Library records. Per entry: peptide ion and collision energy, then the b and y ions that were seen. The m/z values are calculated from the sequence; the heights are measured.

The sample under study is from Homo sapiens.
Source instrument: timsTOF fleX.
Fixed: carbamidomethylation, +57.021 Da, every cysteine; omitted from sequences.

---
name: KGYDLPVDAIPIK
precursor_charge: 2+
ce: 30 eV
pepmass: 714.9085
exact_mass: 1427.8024
data:
- mz: 357.250
  intensity: 100
  annotation: "y3"
- mz: 464.214
  intensity: 43
  annotation: "b4"
- mz: 541.371
  intensity: 36
  annotation: "y5"
- mz: 577.298
  intensity: 66
  annotation: "b5"
- mz: 773.419
  intensity: 32
  annotation: "b7"
- mz: 852.519
  intensity: 43
  annotation: "y8"
- mz: 888.446
  intensity: 15
  annotation: "b8"
- mz: 959.483
  intensity: 41
  annotation: "b9"
- mz: 965.603
  intensity: 55
  annotation: "y9"
- mz: 1072.567
  intensity: 77
  annotation: "b10"
- mz: 1300.715
  intensity: 23
  annotation: "y12"

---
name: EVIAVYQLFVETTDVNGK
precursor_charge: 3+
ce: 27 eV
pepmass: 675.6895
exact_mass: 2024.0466
data:
- mz: 229.118
  intensity: 69
  annotation: "b2"
- mz: 342.202
  intensity: 70
  annotation: "b3"
- mz: 512.308
  intensity: 67
  annotation: "b5"
- mz: 633.320
  intensity: 11
  annotation: "y6"
- mz: 675.849
  intensity: 89
  annotation: "y12^2"
- mz: 734.368
  intensity: 34
  annotation: "y7"
- mz: 757.380
  intensity: 100
  annotation: "y13^2"
- mz: 803.430
  intensity: 51
  annotation: "b7"
- mz: 863.411
  intensity: 74
  annotation: "y8"
- mz: 962.479
  intensity: 43
  annotation: "y9"

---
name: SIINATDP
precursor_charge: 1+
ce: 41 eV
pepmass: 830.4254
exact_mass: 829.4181
data:
- mz: 314.207
  intensity: 69
  annotation: "b3"
- mz: 403.182
  intensity: 60
  annotation: "y4"
- mz: 428.250
  intensity: 91
  annotation: "b4"
- mz: 499.287
  intensity: 31
  annotation: "b5"
- mz: 517.225
  intensity: 68
  annotation: "y5"
- mz: 600.335
  intensity: 79
  annotation: "b6"
- mz: 630.309
  intensity: 50
  annotation: "y6"
- mz: 715.362
  intensity: 100
  annotation: "b7"

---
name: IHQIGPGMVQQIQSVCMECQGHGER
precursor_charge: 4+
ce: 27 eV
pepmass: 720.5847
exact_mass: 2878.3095
data:
- mz: 379.209
  intensity: 35
  annotation: "b3"
- mz: 417.718
  intensity: 54
  annotation: "b8^2"
- mz: 467.252
  intensity: 4
  annotation: "b9^2"
- mz: 486.701
  intensity: 41
  annotation: "y8^2"
- mz: 492.293
  intensity: 37
  annotation: "b4"
- mz: 531.282
  intensity: 52
  annotation: "b10^2"
- mz: 549.314
  intensity: 35
  annotation: "b5"
- mz: 552.221
  intensity: 37
  annotation: "y9^2"
- mz: 555.263
  intensity: 36
  annotation: "y5"
- mz: 595.311
  intensity: 79
  annotation: "b11^2"
- mz: 632.237
  intensity: 46
  annotation: "y10^2"
- mz: 651.853
  intensity: 31
  annotation: "b12^2"
- mz: 681.771
  intensity: 37
  annotation: "y11^2"
- mz: 683.322
  intensity: 23
  annotation: "y6"
- mz: 703.389
  intensity: 24
  annotation: "b7"
- mz: 715.882
  intensity: 51
  annotation: "b13^2"
- mz: 725.287
  intensity: 100
  annotation: "y12^2"
- mz: 759.398
  intensity: 46
  annotation: "b14^2"
- mz: 789.316
  intensity: 90
  annotation: "y13^2"
- mz: 808.932
  intensity: 24
  annotation: "b15^2"
- mz: 834.429
  intensity: 40
  annotation: "b8"
- mz: 843.353
  intensity: 28
  annotation: "y7"
- mz: 845.858
  intensity: 56
  annotation: "y14^2"
- mz: 909.888
  intensity: 48
  annotation: "y15^2"
- mz: 933.497
  intensity: 13
  annotation: "b9"
- mz: 972.395
  intensity: 28
  annotation: "y8"
- mz: 973.917
  intensity: 30
  annotation: "y16^2"
- mz: 1023.451
  intensity: 22
  annotation: "y17^2"
- mz: 1061.556
  intensity: 10
  annotation: "b10"
- mz: 1189.615
  intensity: 11
  annotation: "b11"
- mz: 1263.466
  intensity: 35
  annotation: "y10"
- mz: 1302.699
  intensity: 30
  annotation: "b12"
- mz: 1362.535
  intensity: 24
  annotation: "y11"

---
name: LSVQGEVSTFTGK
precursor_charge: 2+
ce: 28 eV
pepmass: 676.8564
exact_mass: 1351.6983
data:
- mz: 300.192
  intensity: 81
  annotation: "b3"
- mz: 305.182
  intensity: 80
  annotation: "y3"
- mz: 428.250
  intensity: 68
  annotation: "b4"
- mz: 452.250
  intensity: 23
  annotation: "y4"
- mz: 553.298
  intensity: 53
  annotation: "y5"
- mz: 614.314
  intensity: 63
  annotation: "b6"
- mz: 640.330
  intensity: 40
  annotation: "y6"
- mz: 713.383
  intensity: 19
  annotation: "b7"
- mz: 739.398
  intensity: 56
  annotation: "y7"
- mz: 868.441
  intensity: 58
  annotation: "y8"
- mz: 901.463
  intensity: 48
  annotation: "b9"
- mz: 925.463
  intensity: 70
  annotation: "y9"
- mz: 1048.531
  intensity: 45
  annotation: "b10"
- mz: 1053.521
  intensity: 100
  annotation: "y10"
- mz: 1239.622
  intensity: 69
  annotation: "y12"

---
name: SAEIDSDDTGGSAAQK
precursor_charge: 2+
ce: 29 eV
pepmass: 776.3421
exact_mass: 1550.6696
data:
- mz: 288.119
  intensity: 93
  annotation: "b3"
- mz: 401.203
  intensity: 30
  annotation: "b4"
- mz: 417.246
  intensity: 40
  annotation: "y4"
- mz: 504.278
  intensity: 69
  annotation: "y5"
- mz: 516.230
  intensity: 38
  annotation: "b5"
- mz: 561.299
  intensity: 35
  annotation: "y6"
- mz: 603.262
  intensity: 56
  annotation: "b6"
- mz: 618.321
  intensity: 11
  annotation: "y7"
- mz: 718.289
  intensity: 53
  annotation: "b7"
- mz: 719.368
  intensity: 24
  annotation: "y8"
- mz: 833.316
  intensity: 48
  annotation: "b8"
- mz: 834.395
  intensity: 53
  annotation: "y9"
- mz: 934.364
  intensity: 35
  annotation: "b9"
- mz: 949.422
  intensity: 31
  annotation: "y10"
- mz: 991.385
  intensity: 59
  annotation: "b10"
- mz: 1036.454
  intensity: 100
  annotation: "y11"
- mz: 1048.406
  intensity: 20
  annotation: "b11"
- mz: 1151.481
  intensity: 52
  annotation: "y12"
- mz: 1206.476
  intensity: 35
  annotation: "b13"
- mz: 1264.565
  intensity: 41
  annotation: "y13"
- mz: 1277.513
  intensity: 39
  annotation: "b14"
- mz: 1393.608
  intensity: 29
  annotation: "y14"

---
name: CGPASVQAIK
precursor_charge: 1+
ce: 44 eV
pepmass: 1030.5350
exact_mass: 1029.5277
data:
- mz: 386.149
  intensity: 63
  annotation: "b4"
- mz: 558.361
  intensity: 49
  annotation: "y5"
- mz: 572.250
  intensity: 62
  annotation: "b6"
- mz: 645.393
  intensity: 67
  annotation: "y6"
- mz: 700.308
  intensity: 100
  annotation: "b7"
- mz: 771.345
  intensity: 67
  annotation: "b8"
- mz: 884.429
  intensity: 70
  annotation: "b9"

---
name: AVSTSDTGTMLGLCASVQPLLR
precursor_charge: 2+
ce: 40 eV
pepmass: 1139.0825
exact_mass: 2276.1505
data:
- mz: 498.340
  intensity: 100
  annotation: "y4"
- mz: 626.398
  intensity: 41
  annotation: "y5"
- mz: 820.368
  intensity: 55
  annotation: "b9"
- mz: 883.536
  intensity: 31
  annotation: "y8"
- mz: 1043.567
  intensity: 48
  annotation: "y9"
- mz: 1213.672
  intensity: 75
  annotation: "y11"

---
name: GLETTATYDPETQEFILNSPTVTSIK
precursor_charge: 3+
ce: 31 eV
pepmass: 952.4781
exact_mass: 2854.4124
data:
- mz: 347.229
  intensity: 52
  annotation: "y3"
- mz: 448.277
  intensity: 56
  annotation: "y4"
- mz: 573.288
  intensity: 100
  annotation: "b6"
- mz: 586.848
  intensity: 31
  annotation: "y11^2"
- mz: 648.393
  intensity: 41
  annotation: "y6"
- mz: 660.382
  intensity: 40
  annotation: "y12^2"
- mz: 674.336
  intensity: 26
  annotation: "b7"
- mz: 745.445
  intensity: 33
  annotation: "y7"
- mz: 832.477
  intensity: 7
  annotation: "y8"
- mz: 837.399
  intensity: 19
  annotation: "b8"
- mz: 946.520
  intensity: 30
  annotation: "y9"
- mz: 952.426
  intensity: 69
  annotation: "b9"
- mz: 952.504
  intensity: 43
  annotation: "y17^2"
- mz: 1010.018
  intensity: 45
  annotation: "y18^2"
- mz: 1059.604
  intensity: 33
  annotation: "y10"
- mz: 1142.073
  intensity: 45
  annotation: "y20^2"
- mz: 1319.757
  intensity: 32
  annotation: "y12"

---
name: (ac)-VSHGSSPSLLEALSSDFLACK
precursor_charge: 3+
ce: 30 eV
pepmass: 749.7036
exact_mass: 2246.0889
data:
- mz: 504.261
  intensity: 28
  annotation: "b10^2"
- mz: 568.783
  intensity: 65
  annotation: "b11^2"
- mz: 604.301
  intensity: 52
  annotation: "b12^2"
- mz: 704.359
  intensity: 90
  annotation: "b14^2"
- mz: 753.360
  intensity: 31
  annotation: "y6"
- mz: 781.348
  intensity: 19
  annotation: "b8"
- mz: 894.432
  intensity: 43
  annotation: "b9"
- mz: 927.424
  intensity: 61
  annotation: "y8"
- mz: 1007.516
  intensity: 51
  annotation: "b10"
- mz: 1009.996
  intensity: 63
  annotation: "y19^2"
- mz: 1040.508
  intensity: 100
  annotation: "y9"
- mz: 1111.545
  intensity: 56
  annotation: "y10"
- mz: 1136.558
  intensity: 21
  annotation: "b11"
- mz: 1240.588
  intensity: 37
  annotation: "y11"

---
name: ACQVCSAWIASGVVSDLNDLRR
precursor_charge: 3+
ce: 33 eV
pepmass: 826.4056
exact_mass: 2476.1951
data:
- mz: 232.075
  intensity: 51
  annotation: "b2"
- mz: 360.134
  intensity: 65
  annotation: "b3"
- mz: 459.202
  intensity: 53
  annotation: "b4"
- mz: 619.233
  intensity: 25
  annotation: "b5"
- mz: 665.857
  intensity: 33
  annotation: "y12^2"
- mz: 701.376
  intensity: 35
  annotation: "y13^2"
- mz: 706.265
  intensity: 39
  annotation: "b6"
- mz: 757.918
  intensity: 43
  annotation: "y14^2"
- mz: 786.458
  intensity: 13
  annotation: "y6"
- mz: 850.958
  intensity: 31
  annotation: "y15^2"
- mz: 886.476
  intensity: 40
  annotation: "y16^2"
- mz: 929.992
  intensity: 44
  annotation: "y17^2"
- mz: 963.381
  intensity: 24
  annotation: "b8"
- mz: 1010.007
  intensity: 100
  annotation: "y18^2"
- mz: 1059.542
  intensity: 33
  annotation: "y19^2"
- mz: 1076.465
  intensity: 42
  annotation: "b9"
- mz: 1123.571
  intensity: 31
  annotation: "y20^2"
- mz: 1401.745
  intensity: 24
  annotation: "y13"